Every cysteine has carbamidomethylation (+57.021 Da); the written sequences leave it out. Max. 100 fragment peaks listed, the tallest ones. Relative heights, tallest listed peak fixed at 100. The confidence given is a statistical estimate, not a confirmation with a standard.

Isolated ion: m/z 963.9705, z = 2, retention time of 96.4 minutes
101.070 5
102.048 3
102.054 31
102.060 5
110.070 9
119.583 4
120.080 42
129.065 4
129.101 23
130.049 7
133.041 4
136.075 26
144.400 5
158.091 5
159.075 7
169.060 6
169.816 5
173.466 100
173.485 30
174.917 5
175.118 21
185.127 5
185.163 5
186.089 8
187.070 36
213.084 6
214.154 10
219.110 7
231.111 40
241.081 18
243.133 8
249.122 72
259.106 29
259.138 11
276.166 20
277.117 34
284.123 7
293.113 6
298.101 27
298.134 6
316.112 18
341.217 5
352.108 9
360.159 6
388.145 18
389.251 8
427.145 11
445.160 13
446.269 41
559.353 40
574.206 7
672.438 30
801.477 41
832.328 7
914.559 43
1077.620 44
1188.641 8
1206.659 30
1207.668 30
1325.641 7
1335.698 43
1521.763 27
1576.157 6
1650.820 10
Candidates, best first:
1. EFEGEEEYLEILGITR (prob. 99%)
Chemical formula: C86H131N19O31 | Precursor mass error: +0.3 ppm | Intensity explained: 69% | Protein match: Limbic system-associated membrane protein (LSAMP, Q13449) | Residues: 174-189 | Observed mass: 1925.926 Da
Labelled peaks:
mz,ion
102.054,a1
120.080,imm F
136.075,imm Y
158.091,y1-NH3
159.075,int EG-CO
169.060,int EG-H2O
175.118,y1
187.070,int EG
243.133,int LE
249.122,a2
259.106,b2-H2O
259.138,y2-NH3
276.166,y2
277.117,b2
293.113,int EY
298.101,int EGE-H2O
316.112,int EGE
388.145,b3-H2O
389.251,y3
445.160,b4-H2O
446.269,y4
559.353,y5
574.206,b5-H2O
672.438,y6
801.477,y7
914.559,y8
1077.620,y9
1188.641,y10-H2O
1206.659,y10
1207.668,y10 isotope
1335.698,y11
1521.763,y13
1650.820,y14

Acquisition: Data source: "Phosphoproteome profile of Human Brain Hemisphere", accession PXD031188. Sample from Homo sapiens. Protease: trypsin. Setup: Orbitrap Fusion, HCD.